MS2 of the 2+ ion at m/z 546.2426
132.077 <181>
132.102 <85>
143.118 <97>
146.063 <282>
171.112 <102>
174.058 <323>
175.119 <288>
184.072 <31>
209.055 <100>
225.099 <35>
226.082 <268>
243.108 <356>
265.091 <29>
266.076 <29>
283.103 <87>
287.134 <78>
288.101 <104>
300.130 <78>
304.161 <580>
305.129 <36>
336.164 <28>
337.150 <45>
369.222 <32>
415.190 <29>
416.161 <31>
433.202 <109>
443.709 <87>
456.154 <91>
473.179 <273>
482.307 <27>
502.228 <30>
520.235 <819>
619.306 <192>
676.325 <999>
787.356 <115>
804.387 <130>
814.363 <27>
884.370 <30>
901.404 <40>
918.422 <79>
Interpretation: [Acetyl]-MNQGVSEER
How sure: 0.99
PTMs: acetylation on the N-terminus
Elemental formula: C42H70N14O18S
Calculated mass: 1090.4713 Da
Precursor mass error: -0.6 ppm
Intensity explained: 79%
Bond coverage: 8 of 8
Protein: Kinetochore-associated protein DSN1 homolog (DSN1, Q9H410)
Protein's organism: Homo sapiens
What each peak is: a1 = 146.063; b1 = 174.058; y1 = 175.119; int. NQ = 243.108; y2-NH3 = 287.134; b2 = 288.101; int. NQG = 300.130; y2 = 304.161; y3-H2O = 415.190; b3 = 416.161; y3 = 433.202; b4-NH3 = 456.154; b4 = 473.179; y4-H2O = 502.228; y4 = 520.235; y5 = 619.306; y6 = 676.325; y7-NH3 = 787.356; y7 = 804.387; y8-NH3 = 901.404; y8 = 918.422

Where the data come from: Sample organism: Homo sapiens. The technique used to fragment the peptides was HCD.